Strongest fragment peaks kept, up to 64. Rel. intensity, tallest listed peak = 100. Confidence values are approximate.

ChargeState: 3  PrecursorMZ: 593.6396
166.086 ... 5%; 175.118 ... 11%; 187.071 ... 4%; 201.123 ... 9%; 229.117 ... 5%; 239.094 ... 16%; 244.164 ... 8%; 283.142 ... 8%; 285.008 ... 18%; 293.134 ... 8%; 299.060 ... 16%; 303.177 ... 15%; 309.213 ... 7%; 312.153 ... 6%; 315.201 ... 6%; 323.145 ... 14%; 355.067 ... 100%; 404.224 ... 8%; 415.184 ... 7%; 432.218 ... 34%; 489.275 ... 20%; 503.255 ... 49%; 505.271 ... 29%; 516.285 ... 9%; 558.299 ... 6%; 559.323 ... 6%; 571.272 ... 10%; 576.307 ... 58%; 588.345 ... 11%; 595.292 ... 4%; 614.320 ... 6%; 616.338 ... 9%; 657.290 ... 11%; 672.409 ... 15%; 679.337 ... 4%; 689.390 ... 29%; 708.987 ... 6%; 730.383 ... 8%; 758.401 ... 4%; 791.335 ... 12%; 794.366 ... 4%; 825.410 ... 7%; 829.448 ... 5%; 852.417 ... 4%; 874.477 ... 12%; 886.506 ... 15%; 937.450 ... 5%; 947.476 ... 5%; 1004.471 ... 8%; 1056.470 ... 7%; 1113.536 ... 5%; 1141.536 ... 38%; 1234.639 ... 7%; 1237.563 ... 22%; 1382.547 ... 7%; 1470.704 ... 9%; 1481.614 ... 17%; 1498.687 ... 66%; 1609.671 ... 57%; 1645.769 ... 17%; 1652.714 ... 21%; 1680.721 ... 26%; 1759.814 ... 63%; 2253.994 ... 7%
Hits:
#1 (+26)-DLGAPQAAAEAELAAAQR (long shot)
Peak labels:
166.086 ... 5% ?; 175.118 ... 11% y1+; 187.071 ... 4% ?; 201.123 ... 9% ?; 229.117 ... 5% ?; 239.094 ... 16% ?; 244.164 ... 8% ?; 283.142 ... 8% ?; 285.008 ... 18% ?; 293.134 ... 8% ?; 299.060 ... 16% ?; 303.177 ... 15% y2+; 309.213 ... 7% ?; 312.153 ... 6% b3+; 315.201 ... 6% ?; 323.145 ... 14% ?; 355.067 ... 100% ?; 404.224 ... 8% ?; 415.184 ... 7% ?; 432.218 ... 34% ?; 489.275 ... 20% ?; 503.255 ... 49% ?; 505.271 ... 29% ?; 516.285 ... 9% y5+; 558.299 ... 6% ?; 559.323 ... 6% ?; 571.272 ... 10% ?; 576.307 ... 58% ?; 588.345 ... 11% ?; 595.292 ... 4% ?; 614.320 ... 6% ?; 616.338 ... 9% ?; 657.290 ... 11% ?; 672.409 ... 15% ?; 679.337 ... 4% b7+; 689.390 ... 29% ?; 708.987 ... 6% ?; 730.383 ... 8% ?; 758.401 ... 4% ?; 791.335 ... 12% ?; 794.366 ... 4% ?; 825.410 ... 7% ?; 829.448 ... 5% y8+; 852.417 ... 4% ?; 874.477 ... 12% ?; 886.506 ... 15% ?; 937.450 ... 5% ?; 947.476 ... 5% ?; 1004.471 ... 8% b11-NH3+; 1056.470 ... 7% ?; 1113.536 ... 5% ?; 1141.536 ... 38% ?; 1234.639 ... 7% ?; 1237.563 ... 22% ?; 1382.547 ... 7% ?; 1470.704 ... 9% ?; 1481.614 ... 17% ?; 1498.687 ... 66% ?; 1609.671 ... 57% ?; 1645.769 ... 17% ?; 1652.714 ... 21% ?; 1680.721 ... 26% ?; 1759.814 ... 63% ?; 2253.994 ... 7% ?

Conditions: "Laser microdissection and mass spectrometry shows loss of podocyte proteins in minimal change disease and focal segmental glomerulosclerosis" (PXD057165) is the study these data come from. The biological material was derived from Homo sapiens. Recorded for this sample: material: kidney glomeruli (laser-microdissected, FFPE biopsy); clinical group: membranous nephropathy. Proteolytic enzyme: trypsin. The instrument in this experiment was Q Exactive.